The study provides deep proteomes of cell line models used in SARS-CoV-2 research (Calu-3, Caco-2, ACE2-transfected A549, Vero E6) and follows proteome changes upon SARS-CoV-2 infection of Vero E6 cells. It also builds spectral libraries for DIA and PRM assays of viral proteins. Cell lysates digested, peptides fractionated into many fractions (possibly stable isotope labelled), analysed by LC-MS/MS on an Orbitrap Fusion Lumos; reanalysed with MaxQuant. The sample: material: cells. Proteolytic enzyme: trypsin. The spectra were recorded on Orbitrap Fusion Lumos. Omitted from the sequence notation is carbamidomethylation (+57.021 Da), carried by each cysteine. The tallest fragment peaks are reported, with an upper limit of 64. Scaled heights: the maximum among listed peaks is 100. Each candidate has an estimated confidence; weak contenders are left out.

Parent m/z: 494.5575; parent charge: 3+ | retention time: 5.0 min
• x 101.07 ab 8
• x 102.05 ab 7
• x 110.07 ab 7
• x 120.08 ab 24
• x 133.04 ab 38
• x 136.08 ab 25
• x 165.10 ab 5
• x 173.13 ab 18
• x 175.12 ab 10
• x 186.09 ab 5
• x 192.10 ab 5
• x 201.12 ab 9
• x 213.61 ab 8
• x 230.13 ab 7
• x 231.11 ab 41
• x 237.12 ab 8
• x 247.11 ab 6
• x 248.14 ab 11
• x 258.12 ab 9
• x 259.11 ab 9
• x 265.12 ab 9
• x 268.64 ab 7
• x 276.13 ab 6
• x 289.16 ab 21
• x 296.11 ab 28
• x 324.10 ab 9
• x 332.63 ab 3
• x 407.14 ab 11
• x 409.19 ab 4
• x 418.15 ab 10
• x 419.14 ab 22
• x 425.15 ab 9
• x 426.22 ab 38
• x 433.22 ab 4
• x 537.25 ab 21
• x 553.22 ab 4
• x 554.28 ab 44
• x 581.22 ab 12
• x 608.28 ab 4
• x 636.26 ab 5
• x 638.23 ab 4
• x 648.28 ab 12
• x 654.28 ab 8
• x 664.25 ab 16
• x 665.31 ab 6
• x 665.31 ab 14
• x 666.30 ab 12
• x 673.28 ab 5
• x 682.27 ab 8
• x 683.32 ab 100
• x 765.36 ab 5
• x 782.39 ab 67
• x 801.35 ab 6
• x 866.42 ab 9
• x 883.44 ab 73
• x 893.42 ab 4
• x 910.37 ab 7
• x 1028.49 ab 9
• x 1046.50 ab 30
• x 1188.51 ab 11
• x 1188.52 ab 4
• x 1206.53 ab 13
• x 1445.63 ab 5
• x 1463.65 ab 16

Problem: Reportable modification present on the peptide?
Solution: No, there is none to report.

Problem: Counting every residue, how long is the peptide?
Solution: Residues: 11.

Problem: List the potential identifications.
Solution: QFCYTVEQHNR - very strong, 99%

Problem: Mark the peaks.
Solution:
101.07 → a1
102.05 → immonium E
110.07 → immonium H
120.08 → immonium F
133.04 → immonium C(cam)
136.08 → immonium Y
173.13 → internal TV-CO
175.12 → y1
201.12 → internal TV
213.61 → y3^2
237.12 → internal YT-CO
247.11 → internal YT-H2O
248.14 → a2
258.12 → b2-H2O
259.11 → b2-NH3
265.12 → internal YT
276.13 → b2
289.16 → y2
296.11 → internal CY-CO
324.10 → internal CY
407.14 → internal CYT-H2O
409.19 → y3-NH3
418.15 → b3-H2O
419.14 → b3-NH3
425.15 → internal CYT
426.22 → y3
433.22 → y7-H2O^2
537.25 → y4-NH3
554.28 → y4
581.22 → b4-H2O
654.28 → b10^2
665.31 → y5-H2O
666.30 → y5-NH3
682.27 → b5-H2O
683.32 → y5
765.36 → y6-NH3
782.39 → y6
866.42 → y7-NH3
883.44 → y7
910.37 → b7-H2O
1028.49 → y8-H2O
1046.50 → y8
1188.52 → y9-H2O
1206.53 → y9

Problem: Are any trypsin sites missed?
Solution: Missed cleavages: none.

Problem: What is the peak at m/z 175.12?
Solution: The identity of the m/z 175.12 peak is y1: the last residue (R), charge 1+.

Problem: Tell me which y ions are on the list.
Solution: y1, y2, y3, y4, y5, y6, y7, y8 and y9.